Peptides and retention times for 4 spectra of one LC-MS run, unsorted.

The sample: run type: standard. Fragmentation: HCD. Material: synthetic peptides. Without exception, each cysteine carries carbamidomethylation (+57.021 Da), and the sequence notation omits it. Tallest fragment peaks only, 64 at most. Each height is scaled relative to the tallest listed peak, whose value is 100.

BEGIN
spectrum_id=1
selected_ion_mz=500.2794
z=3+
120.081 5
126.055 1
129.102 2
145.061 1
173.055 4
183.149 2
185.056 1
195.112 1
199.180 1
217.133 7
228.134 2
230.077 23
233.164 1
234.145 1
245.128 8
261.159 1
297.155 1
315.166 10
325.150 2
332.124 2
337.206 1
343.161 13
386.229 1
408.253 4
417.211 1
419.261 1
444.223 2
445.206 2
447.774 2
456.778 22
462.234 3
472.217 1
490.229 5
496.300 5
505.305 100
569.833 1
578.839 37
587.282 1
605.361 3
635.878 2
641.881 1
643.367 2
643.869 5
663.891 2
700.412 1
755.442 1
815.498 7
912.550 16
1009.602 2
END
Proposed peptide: DGGLFPPPLSVGKSK
Confidence in the match: 99%
Assigned peaks: {"120.081": "imm(F)", "129.102": "y(1)-H2O", "145.061": "a(2)", "173.055": "b(2)", "195.112": "PP internal", "217.133": "FP-CO internal", "228.134": "GGL internal", "230.077": "b(3)", "233.164": "LF-CO internal", "234.145": "y(2)", "245.128": "FP internal", "261.159": "LF internal", "315.166": "a(4)", "325.150": "b(4)-H2O", "343.161": "b(4)", "408.253": "y(8)(2+)", "419.261": "y(4)", "447.774": "y(9)-H2O(2+)", "456.778": "y(9)(2+)", "462.234": "a(5)", "472.217": "b(5)-H2O", "490.229": "b(5)", "496.300": "y(10)-H2O(2+)", "505.305": "y(10)(2+)", "569.833": "y(11)-H2O(2+)", "578.839": "y(11)(2+)", "587.282": "b(6)", "605.361": "y(6)", "663.891": "y(13)(2+)", "815.498": "y(8)", "912.550": "y(9)", "1009.602": "y(10)"}
Retention time: 41.3 min

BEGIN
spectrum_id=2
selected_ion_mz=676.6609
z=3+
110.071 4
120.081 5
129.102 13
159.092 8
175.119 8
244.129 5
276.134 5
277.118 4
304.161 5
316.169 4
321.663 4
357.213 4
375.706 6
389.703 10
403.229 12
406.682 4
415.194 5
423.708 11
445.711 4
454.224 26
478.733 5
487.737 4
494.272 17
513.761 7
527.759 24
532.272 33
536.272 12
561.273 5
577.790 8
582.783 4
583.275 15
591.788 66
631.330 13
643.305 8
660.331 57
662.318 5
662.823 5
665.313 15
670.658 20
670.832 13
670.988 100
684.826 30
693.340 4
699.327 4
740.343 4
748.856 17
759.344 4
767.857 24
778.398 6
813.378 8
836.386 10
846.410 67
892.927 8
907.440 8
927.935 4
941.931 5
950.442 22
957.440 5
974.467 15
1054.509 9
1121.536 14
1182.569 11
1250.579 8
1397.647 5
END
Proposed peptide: KDIHHFEFQWQEVER
Confidence in the match: 99%
Assigned peaks: {"110.071": "imm(H)", "120.081": "imm(F)", "159.092": "imm(W)", "175.119": "y(1)", "244.129": "b(2)", "276.134": "FQ internal", "277.118": "FE internal", "304.161": "y(2)", "316.169": "b(5)(2+)", "321.663": "y(5)-H2O(2+)", "357.213": "b(3)", "389.703": "b(6)(2+)", "403.229": "y(3)", "415.194": "y(6)-NH3(2+)", "423.708": "y(6)(2+)", "445.711": "b(7)-NH3(2+)", "454.224": "b(7)(2+)", "478.733": "y(7)-H2O(2+)", "487.737": "y(7)(2+)", "494.272": "b(4)", "527.759": "b(8)(2+)", "532.272": "y(4)", "561.273": "y(8)(2+)", "582.783": "b(9)-H2O(2+)", "583.275": "b(9)-NH3(2+)", "591.788": "b(9)(2+)", "631.330": "b(5)", "643.305": "y(5)-NH3", "660.331": "y(5)", "670.658": "p-H2O(3+)", "670.988": "p-NH3(3+)", "684.826": "b(10)(2+)", "699.327": "y(10)(2+)", "740.343": "b(11)-NH3(2+)", "748.856": "b(11)(2+)", "759.344": "y(11)-NH3(2+)", "767.857": "y(11)(2+)", "778.398": "b(6)", "813.378": "b(12)(2+)", "836.386": "y(12)(2+)", "846.410": "y(6)", "892.927": "y(13)(2+)", "907.440": "b(7)", "941.931": "y(14)-NH3(2+)", "950.442": "y(14)(2+)", "957.440": "y(7)-NH3", "974.467": "y(7)", "1054.509": "b(8)", "1121.536": "y(8)", "1182.569": "b(9)", "1250.579": "y(9)", "1397.647": "y(10)"}
Retention time: 33.7 min

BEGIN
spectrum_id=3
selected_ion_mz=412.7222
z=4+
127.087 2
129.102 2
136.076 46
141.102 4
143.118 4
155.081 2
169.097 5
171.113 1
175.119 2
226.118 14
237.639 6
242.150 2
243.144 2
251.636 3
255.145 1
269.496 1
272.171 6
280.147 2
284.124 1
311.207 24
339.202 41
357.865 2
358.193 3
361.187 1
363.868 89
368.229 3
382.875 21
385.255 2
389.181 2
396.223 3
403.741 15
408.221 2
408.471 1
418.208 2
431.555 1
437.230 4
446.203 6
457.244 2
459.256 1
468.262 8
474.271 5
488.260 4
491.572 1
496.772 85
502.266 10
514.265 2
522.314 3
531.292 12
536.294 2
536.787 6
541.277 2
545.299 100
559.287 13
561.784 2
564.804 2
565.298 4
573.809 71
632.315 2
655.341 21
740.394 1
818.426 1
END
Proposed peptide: PAGIYGPGEQRHLPR
Confidence in the match: 99%
Assigned peaks: {"127.087": "GP-CO internal", "136.076": "imm(Y)", "141.102": "a(2)", "143.118": "GI-CO internal", "155.081": "GP internal", "169.097": "b(2)", "171.113": "GI internal", "175.119": "y(1)", "226.118": "b(3)", "242.150": "AGI internal", "255.145": "y(2)-NH3", "269.496": "y(6)(3+)", "272.171": "y(2)", "284.124": "PGE internal", "311.207": "a(4)", "339.202": "b(4)", "363.868": "y(9)(3+)", "368.229": "y(3)-NH3", "382.875": "y(10)(3+)", "385.255": "y(3)", "403.741": "y(6)(2+)", "408.221": "p-H2O(4+)", "408.471": "p-NH3(4+)", "437.230": "y(11)(3+)", "459.256": "y(7)-H2O(2+)", "468.262": "y(7)(2+)", "474.271": "a(5)", "488.260": "y(8)-NH3(2+)", "496.772": "y(8)(2+)", "502.266": "b(5)", "522.314": "y(4)", "531.292": "a(6)", "536.294": "y(9)-H2O(2+)", "536.787": "y(9)-NH3(2+)", "541.277": "b(6)-H2O", "545.299": "y(9)(2+)", "559.287": "b(6)", "564.804": "y(10)-H2O(2+)", "565.298": "y(10)-NH3(2+)", "573.809": "y(10)(2+)", "632.315": "b(12)(2+)", "655.341": "y(11)(2+)", "740.394": "y(13)(2+)"}
Retention time: 21.7 min

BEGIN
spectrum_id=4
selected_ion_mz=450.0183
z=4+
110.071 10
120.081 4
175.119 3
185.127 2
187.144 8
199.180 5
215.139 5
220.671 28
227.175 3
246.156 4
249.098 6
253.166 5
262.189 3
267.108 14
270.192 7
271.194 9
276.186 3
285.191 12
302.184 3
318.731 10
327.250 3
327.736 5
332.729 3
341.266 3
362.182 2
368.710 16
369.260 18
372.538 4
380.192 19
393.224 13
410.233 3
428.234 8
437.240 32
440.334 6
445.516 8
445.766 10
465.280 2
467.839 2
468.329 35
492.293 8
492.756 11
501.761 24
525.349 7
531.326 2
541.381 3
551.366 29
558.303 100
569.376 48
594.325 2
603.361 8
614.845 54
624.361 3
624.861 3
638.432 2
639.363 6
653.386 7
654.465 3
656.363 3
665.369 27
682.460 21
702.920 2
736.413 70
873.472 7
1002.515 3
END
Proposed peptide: LRVVTLLEHPFVFAR
Confidence in the match: 99%
Assigned peaks: {"110.071": "imm(H)", "120.081": "imm(F)", "175.119": "y(1)", "187.144": "TL-CO internal", "199.180": "LL-CO internal", "215.139": "TL internal", "227.175": "LL internal", "246.156": "y(2)", "249.098": "EH-H2O internal", "253.166": "b(2)-NH3", "267.108": "EH internal", "270.192": "b(2)", "276.186": "b(5)-H2O(2+)", "285.191": "b(5)(2+)", "332.729": "b(6)-H2O(2+)", "341.266": "a(3)", "362.182": "LEH-H2O internal", "368.710": "y(6)(2+)", "369.260": "b(3)", "372.538": "y(9)(3+)", "380.192": "LEH internal", "393.224": "y(3)", "410.233": "y(10)(3+)", "437.240": "y(7)(2+)", "440.334": "a(4)", "445.516": "p-H2O(4+)", "445.766": "p-NH3(4+)", "468.329": "b(4)", "492.293": "y(4)", "492.756": "y(8)-H2O(2+)", "501.761": "y(8)(2+)", "531.326": "b(9)(2+)", "541.381": "a(5)", "551.366": "b(5)-H2O", "558.303": "y(9)(2+)", "569.376": "b(5)", "614.845": "y(10)(2+)", "639.363": "y(5)", "653.386": "b(11)(2+)", "654.465": "a(6)", "656.363": "y(11)-H2O(2+)", "665.369": "y(11)(2+)", "682.460": "b(6)", "702.920": "b(12)(2+)", "736.413": "y(6)", "873.472": "y(7)", "1002.515": "y(8)"}
Retention time: 49.0 min